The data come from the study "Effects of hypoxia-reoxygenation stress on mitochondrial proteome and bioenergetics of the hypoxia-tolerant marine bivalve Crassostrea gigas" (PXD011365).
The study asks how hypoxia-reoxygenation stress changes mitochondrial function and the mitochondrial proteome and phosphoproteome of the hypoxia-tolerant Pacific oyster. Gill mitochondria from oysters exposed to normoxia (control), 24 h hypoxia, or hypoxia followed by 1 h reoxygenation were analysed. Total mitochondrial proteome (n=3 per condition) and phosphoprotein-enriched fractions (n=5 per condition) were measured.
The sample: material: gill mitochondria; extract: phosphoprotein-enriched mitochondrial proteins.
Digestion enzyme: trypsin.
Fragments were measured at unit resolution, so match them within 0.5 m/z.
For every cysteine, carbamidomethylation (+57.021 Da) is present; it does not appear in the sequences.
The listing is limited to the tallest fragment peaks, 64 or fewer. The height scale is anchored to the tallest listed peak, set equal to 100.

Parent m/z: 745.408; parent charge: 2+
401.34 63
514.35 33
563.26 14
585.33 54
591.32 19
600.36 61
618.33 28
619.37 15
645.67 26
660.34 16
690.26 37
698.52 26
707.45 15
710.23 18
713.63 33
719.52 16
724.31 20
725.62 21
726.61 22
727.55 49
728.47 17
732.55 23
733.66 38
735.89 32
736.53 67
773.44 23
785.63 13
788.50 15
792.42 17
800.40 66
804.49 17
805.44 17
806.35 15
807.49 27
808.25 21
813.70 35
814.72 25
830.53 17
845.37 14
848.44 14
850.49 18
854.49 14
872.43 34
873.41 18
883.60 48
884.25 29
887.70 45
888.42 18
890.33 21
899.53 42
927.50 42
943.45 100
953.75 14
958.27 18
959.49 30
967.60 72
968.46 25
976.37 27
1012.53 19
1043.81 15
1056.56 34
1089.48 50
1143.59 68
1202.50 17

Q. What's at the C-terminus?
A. That is arginine (R).

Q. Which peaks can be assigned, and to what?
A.
y10 1143.59
prec-18^2+ 736.53
y3 401.34
y5 585.33
b11 1089.48
y8 927.50
y9 1056.56
y4 514.35
b10 976.37
y6 698.52
b9-17 888.42
b8 792.42
b12 1202.50
b6 563.26

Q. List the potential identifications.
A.
1. AGAFSENDIAIILR (confidence 90%)